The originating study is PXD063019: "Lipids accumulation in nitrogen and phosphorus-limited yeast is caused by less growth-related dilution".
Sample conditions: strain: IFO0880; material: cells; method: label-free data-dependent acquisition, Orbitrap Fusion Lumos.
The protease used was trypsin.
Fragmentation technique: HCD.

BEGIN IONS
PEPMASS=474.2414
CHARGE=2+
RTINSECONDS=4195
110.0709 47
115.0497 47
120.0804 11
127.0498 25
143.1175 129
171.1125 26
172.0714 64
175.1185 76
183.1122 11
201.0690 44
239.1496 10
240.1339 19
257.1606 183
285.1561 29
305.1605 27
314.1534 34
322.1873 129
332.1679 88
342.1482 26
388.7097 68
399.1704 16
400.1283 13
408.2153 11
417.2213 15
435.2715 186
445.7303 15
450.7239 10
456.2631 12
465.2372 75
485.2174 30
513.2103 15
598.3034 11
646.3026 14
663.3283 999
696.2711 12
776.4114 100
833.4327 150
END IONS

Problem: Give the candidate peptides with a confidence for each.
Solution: GGGLC(+125.05)IFR
Assignment confidence: 0.99
Runners-up: nothing close

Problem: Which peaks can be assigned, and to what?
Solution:
115.0497,b2
120.0804,imm F
143.1175,internal GL-CO
171.1125,internal GL
172.0714,b3
175.1185,y1
257.1606,a4
285.1561,b4
305.1605,y2-NH3
314.1534,internal LC(+125.05)-CO
322.1873,y2
332.1679,y4++
342.1482,internal LC(+125.05)
388.7097,y5++
399.1704,internal GLC(+125.05)
417.2213,y6++
435.2715,y3
445.7303,y7++
465.2372,parent-H2O++
485.2174,a5
513.2103,b5
646.3026,y4-NH3
663.3283,y4
776.4114,y5
833.4327,y6

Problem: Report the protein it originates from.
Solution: Transcription elongation factor SPT5 (RHTO0S_01e15126g, A0A061AG79, Rhodotorula toruloides), residues 429 to 436 (other genes whose proteins hold it: 1).

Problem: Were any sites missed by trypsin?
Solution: No missed cleavages.

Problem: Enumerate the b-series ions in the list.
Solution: b2, b3, b4 and b5.

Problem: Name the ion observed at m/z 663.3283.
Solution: m/z 663.3283: y4, the last 4 residues (CIFR), charge 1+.